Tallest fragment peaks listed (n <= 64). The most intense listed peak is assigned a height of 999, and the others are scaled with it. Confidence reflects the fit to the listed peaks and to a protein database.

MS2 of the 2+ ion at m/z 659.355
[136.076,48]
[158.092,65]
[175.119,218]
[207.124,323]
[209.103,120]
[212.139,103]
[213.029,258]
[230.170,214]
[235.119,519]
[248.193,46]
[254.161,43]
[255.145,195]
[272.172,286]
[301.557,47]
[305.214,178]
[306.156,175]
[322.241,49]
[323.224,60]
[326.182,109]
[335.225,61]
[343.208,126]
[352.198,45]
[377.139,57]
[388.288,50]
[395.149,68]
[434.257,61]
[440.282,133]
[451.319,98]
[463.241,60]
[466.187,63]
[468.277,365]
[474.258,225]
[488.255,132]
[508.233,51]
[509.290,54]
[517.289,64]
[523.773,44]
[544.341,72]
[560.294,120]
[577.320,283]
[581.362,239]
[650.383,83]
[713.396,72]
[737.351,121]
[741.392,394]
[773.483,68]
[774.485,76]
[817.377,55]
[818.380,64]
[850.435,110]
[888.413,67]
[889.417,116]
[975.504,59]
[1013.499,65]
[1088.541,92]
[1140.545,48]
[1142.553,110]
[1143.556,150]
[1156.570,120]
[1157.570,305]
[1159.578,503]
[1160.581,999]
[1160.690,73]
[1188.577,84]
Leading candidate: (+304.21)-YIC(+57.02)PHAPR, secure, 99%
Mods: a TMTpro tag on the N-terminus and carbamidomethylation on C3
Chemical formula: C53[13C]7H93N15[15N]2O14S
Theoretical neutral mass: 1316.6984 Da
Matched intensity: 40%
Bond coverage: 6 of 7
Source protein: Acyl-protein thioesterase 2 (Lypla2, Q9QYL8)
Protein positions: 54-61
Peak annotations: 136.076 -> imm. Y; 158.092 -> y(1)-NH3; 175.119 -> y(1); 254.161 -> y(2)-H2O; 255.145 -> y(2)-NH3; 272.172 -> y(2); 305.214 -> whole tag; 306.156 -> int. PHA; 326.182 -> y(3)-NH3; 343.208 -> y(3); 395.149 -> int. C(+57.02)PH; 440.282 -> a(1); 463.241 -> y(4)-NH3; 466.187 -> int. C(+57.02)PHA; 468.277 -> b(1); 488.255 -> b(5)++; 508.233 -> int. IC(+57.02)PH; 523.773 -> b(6)++; 560.294 -> y(5)-NH3; 577.320 -> y(5); 581.362 -> b(2); 713.396 -> a(3); 737.351 -> y(6); 741.392 -> b(3); 850.435 -> y(7); 975.504 -> b(5)

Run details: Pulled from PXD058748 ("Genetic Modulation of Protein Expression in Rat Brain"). Sample organism: Rattus norvegicus. Sample conditions: material: whole brain. The proteins underwent trypsin digestion. Instrument: Orbitrap Fusion; fragmentation: HCD.